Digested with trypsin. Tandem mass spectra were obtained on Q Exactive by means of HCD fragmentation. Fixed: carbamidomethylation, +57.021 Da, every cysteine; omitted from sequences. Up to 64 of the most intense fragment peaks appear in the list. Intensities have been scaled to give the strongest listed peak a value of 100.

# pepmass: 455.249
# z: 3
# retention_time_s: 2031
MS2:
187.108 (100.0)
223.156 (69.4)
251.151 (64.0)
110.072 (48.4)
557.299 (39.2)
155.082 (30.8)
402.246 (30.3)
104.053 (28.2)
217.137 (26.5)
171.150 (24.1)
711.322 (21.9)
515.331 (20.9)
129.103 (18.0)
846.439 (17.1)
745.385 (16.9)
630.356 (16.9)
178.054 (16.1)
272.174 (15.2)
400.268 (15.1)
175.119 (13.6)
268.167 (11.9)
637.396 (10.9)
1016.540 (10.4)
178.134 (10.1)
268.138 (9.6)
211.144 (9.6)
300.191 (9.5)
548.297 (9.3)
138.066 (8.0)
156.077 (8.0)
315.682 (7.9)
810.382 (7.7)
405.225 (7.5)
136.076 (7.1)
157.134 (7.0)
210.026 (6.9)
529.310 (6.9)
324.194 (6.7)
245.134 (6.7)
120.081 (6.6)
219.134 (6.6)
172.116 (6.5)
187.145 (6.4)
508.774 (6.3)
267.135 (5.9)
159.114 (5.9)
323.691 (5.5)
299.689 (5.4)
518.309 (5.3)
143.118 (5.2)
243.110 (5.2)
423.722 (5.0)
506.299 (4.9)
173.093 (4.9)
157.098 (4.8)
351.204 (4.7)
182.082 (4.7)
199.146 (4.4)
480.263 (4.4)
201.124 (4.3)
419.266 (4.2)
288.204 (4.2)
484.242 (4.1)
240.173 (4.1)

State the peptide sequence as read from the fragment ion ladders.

The precursor, m/z 455.249 with charge state 3+, has neutral mass 1362.725 Da.

y ions: C-terminus first, starting mass water plus a proton (19.018):
y1 175.119: +156.101 = R
y2 272.174: +97.055 = P
y3 400.268: +128.094 = K
y4 529.310: +129.042 = E
y5 630.356: +101.046 = T
y6 745.385: +115.029 = D
y7 846.439: +101.054 = T
y9 1016.540: +170.101 = possibly A + V, or G + L/I (order not shown)
From the last y ion up to MH+: 347.19 = a stretch of undetermined residues

b-ion ladder, read starting at the N-terminus, from a single proton (1.007):
b2 251.151: +250.144 = possibly H + L/I (order not shown)
b4 405.225: +154.074 = possibly G + P (order not shown)
b5 518.309: +113.084 = L/I

The complement of y 1016.540 lies 97.05 from b 251.151: P
The complement of y 1016.540 lies 57.03 from b 405.225: G

Partial sequence: <gap 250.144>PGLTDTEKPR. Mass does not tell L from I, so L stands for either.

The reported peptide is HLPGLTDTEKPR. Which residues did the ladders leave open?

250.144 = HL (calculated 250.143)
Total: 1362.726 Da calculated, 1362.725 Da from the precursor.

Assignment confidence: 99%
Annotation:
* 223.156 = a2
* 251.151 = b2
* 110.072 = imm. H
* 557.299 = y10++
* 155.082 = int(PG)
* 846.439 = y7
* 745.385 = y6
* 630.356 = y5
* 272.174 = y2
* 400.268 = y3
* 175.119 = y1
* 268.167 = int(LPG)
* 1016.540 = y9
* 211.144 = int(LP)
* 548.297 = y10-H2O++
* 315.682 = y5++
* 405.225 = b4
* 529.310 = y4
* 508.774 = y9++
* 518.309 = b5
* 423.722 = y7++
* 480.263 = y8++
* 484.242 = int(PGLTD)